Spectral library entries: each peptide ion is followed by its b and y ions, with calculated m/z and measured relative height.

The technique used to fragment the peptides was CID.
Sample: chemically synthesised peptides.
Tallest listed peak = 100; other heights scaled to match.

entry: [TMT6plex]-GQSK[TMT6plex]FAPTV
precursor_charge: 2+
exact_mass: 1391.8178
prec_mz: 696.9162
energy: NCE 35
#Mass	Relative intensity	assignment
287.192	2	b1+
316.187	7	y3+
387.224	2	y4+
415.250	4	b2+
430.274	14	b4++
489.795	20	y7++
502.282	2	b3+
503.808	54	b5++
539.326	100	b6++
587.853	6	b7++
638.377	22	b8++
859.540	4	b4+
891.550	2	y6+
978.582	6	y7+
1006.609	8	b5+
1077.646	25	b6+
1106.641	1	y8+

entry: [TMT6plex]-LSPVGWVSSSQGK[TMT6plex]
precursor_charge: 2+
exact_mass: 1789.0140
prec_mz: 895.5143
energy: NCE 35
#Mass	Relative intensity	assignment
343.254	35	b1+
376.276	13	y1+
430.286	58	b2+
433.297	22	y2+
527.339	5	b3+
561.356	13	y3+
626.407	35	b4+
648.388	20	y4+
680.875	9	y11++
683.429	19	b5+
724.391	5	y12++
735.420	25	y5+
822.452	91	y6+
869.508	40	b6+
921.520	47	y7+
968.577	37	b7+
1055.609	13	b8+
1107.600	18	y8+
1142.641	6	b9+
1164.621	60	y9+
1229.673	3	b10+
1263.689	6	y10+
1357.731	10	b11+
1360.742	100	y11+
1414.753	6	b12+
1447.774	51	y12+

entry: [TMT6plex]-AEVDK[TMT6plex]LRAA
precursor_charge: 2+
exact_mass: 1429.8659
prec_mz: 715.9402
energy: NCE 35
#Mass	Relative intensity	assignment
301.207	8	b1+
317.193	2	y3+
394.271	27	y5++
430.277	24	y4+
451.785	2	y6++
501.319	19	y7++
529.318	7	b3+
557.847	5	b6++
565.840	3	y8++
635.898	36	b7++
644.345	100	b4+
671.416	26	b8++
787.535	98	y5+
902.562	11	y6+
1001.603	20	b5+
1114.687	3	b6+
1130.673	10	y8+

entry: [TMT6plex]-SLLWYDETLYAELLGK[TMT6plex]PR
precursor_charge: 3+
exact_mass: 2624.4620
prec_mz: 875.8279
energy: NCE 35
#Mass	Relative intensity	assignment
272.172	13	y2+
315.218	11	y3++
317.202	11	b1+
343.729	21	y4++
400.271	4	y5++
430.286	32	b2+
456.813	30	y6++
521.335	6	y7++
543.370	43	b3+
556.853	15	y8++
629.430	23	y3+
638.385	17	y9++
686.451	79	y4+
729.450	60	b4+
745.451	47	y11++
799.535	36	y5+
809.972	100	y12++
867.485	74	y13++
892.513	34	b5+
912.619	43	y6+
949.017	36	y14++
1007.540	74	b6+
1041.662	62	y7+
1098.599	40	y16++
1112.699	32	y8+
1136.583	13	b7+
1155.141	9	y17++
1177.656	45	b16++
1226.182	19	b17++
1237.630	38	b8+
1275.762	30	y9+
1350.714	15	b9+
1388.846	6	y10+
1489.894	6	y11+
1513.778	8	b10+
1584.815	6	b11+
1713.857	9	b12+
1897.027	2	y14+

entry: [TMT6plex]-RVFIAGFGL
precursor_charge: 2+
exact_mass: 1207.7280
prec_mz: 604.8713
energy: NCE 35
#Mass	Relative intensity	assignment
189.123	4	y2+
336.192	4	y3+
373.250	8	b4++
386.271	8	b1+
393.213	4	y4+
408.768	17	b5++
437.279	23	b6++
464.250	4	y5+
485.340	4	b2+
510.813	46	b7++
539.324	100	b8++
577.334	46	y6+
632.408	7	b3+
724.403	1	y7+
745.492	14	b4+
816.529	17	b5+
873.551	26	b6+
1020.619	12	b7+
1077.641	5	b8+

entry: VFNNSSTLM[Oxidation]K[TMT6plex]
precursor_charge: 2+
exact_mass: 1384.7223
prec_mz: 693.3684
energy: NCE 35
#Mass	Relative intensity	assignment
247.144	4	b2+
361.187	7	b3+
376.276	57	y1+
412.741	2	y5++
456.257	2	y6++
475.230	11	b4+
513.279	7	y7++
523.311	100	y2+
562.262	30	b5+
570.300	46	y8++
636.395	56	y3+
643.834	37	y9++
649.294	26	b6+
737.443	48	y4+
750.342	7	b7+
824.475	67	y5+
863.426	13	b8+
911.507	39	y6+
1010.461	13	b9+
1025.550	19	y7+
1139.593	11	y8+

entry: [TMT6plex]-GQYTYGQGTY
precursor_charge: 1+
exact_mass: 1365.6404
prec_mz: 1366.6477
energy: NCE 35
#Mass	Relative intensity	assignment
415.250	10	b2+
578.314	26	b3+
679.361	43	b4+
688.294	1	y6+
789.341	1	y7+
842.425	58	b5+
899.446	37	b6+
952.405	2	y8+
1027.505	100	b7+
1084.526	41	b8+
1185.574	71	b9+

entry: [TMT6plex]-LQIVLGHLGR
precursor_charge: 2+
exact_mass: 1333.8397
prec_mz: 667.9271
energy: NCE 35
#Mass	Relative intensity	assignment
232.140	4	y2+
343.254	52	b1+
345.224	9	y3+
376.232	78	y7++
432.774	70	y8++
471.313	74	b2+
482.283	65	y4+
495.819	70	b7++
496.804	4	y9++
539.305	57	y5+
552.361	26	b8++
580.871	30	b9++
584.397	57	b3+
652.389	74	y6+
683.465	61	b4+
751.457	65	y7+
796.549	57	b5+
853.571	74	b6+
864.541	61	y8+
990.630	26	b7+
992.600	100	y9+
1103.714	9	b8+
1160.735	35	b9+

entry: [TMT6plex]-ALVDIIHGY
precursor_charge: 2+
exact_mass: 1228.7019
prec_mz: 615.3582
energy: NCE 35
#Mass	Relative intensity	assignment
301.207	2	b1+
376.162	35	y3+
414.291	2	b2+
489.246	4	y4+
496.311	81	b7++
513.360	3	b3+
524.821	65	b8++
602.330	13	y5+
628.387	40	b4+
717.357	1	y6+
741.471	38	b5+
854.555	100	b6+

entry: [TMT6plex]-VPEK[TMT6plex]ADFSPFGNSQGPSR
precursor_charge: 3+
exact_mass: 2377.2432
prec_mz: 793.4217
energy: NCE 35
#Mass	Relative intensity	assignment
329.239	17	b1+
416.225	3	y4+
456.800	3	b4++
492.318	3	b5++
523.754	2	y10++
544.284	3	y5+
549.832	84	b6++
555.334	4	b3+
623.366	9	b7++
631.316	3	y6+
666.882	20	b8++
715.408	1	b9++
745.359	2	y7+
802.380	4	y8+
817.453	2	b11++
874.475	5	b12++
912.592	12	b4+
917.991	3	b13++
949.449	3	y9+
976.987	2	y16++
982.020	4	b14++
1010.531	5	b15++
1025.513	100	y17++
1046.501	17	y10+
1098.656	2	b6+
1102.573	6	b17++
1133.533	6	y11+
1245.724	1	b7+
1280.602	32	y12+
1332.756	1	b8+
1395.629	2	y13+
1466.666	1	y14+

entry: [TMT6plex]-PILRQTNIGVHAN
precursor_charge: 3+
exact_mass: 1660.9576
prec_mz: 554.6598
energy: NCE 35
#Mass	Relative intensity	assignment
305.669	2	y6++
341.157	4	y3+
355.250	3	b4++
413.214	1	y8++
440.225	4	y4+
469.803	1	b6++
497.247	6	y5+
526.824	12	b7++
583.366	4	b8++
611.836	14	y11++
661.411	100	b10++
709.492	1	b4+
729.941	17	b11++
765.459	4	b12++
825.421	1	y8+
953.480	3	y9+